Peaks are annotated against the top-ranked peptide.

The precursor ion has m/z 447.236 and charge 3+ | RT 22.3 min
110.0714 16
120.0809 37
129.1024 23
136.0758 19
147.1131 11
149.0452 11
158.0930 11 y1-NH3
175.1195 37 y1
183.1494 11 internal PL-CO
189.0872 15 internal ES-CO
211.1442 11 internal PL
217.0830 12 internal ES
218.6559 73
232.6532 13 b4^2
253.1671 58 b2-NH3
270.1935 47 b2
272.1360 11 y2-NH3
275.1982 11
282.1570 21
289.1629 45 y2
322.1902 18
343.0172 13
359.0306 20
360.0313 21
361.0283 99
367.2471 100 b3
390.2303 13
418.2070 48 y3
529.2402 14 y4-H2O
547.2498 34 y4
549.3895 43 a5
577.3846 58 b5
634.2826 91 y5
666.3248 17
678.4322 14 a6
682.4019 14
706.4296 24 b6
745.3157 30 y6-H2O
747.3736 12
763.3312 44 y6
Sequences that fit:
1. IRPPLESEENR (confidence 99%)
Modifications: none; Chemical formula: C56H94N18O20; Monoisotopic mass: 1338.6892 Da; Backbone bonds with an ion: 9 of 10; Protein match: Protein claret segregational (ncd, P20480); Location: 355-365; Organism: Drosophila melanogaster; Order not fixed by the main ion series: I1-R2

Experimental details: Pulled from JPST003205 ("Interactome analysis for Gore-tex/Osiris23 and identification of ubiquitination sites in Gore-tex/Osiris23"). Species of origin: Drosophila melanogaster. Sample conditions: strain: Schneider 2 (S2) cells; material: cultured cells; medium: Sf-900II serum-free medium. The digest was prepared with trypsin.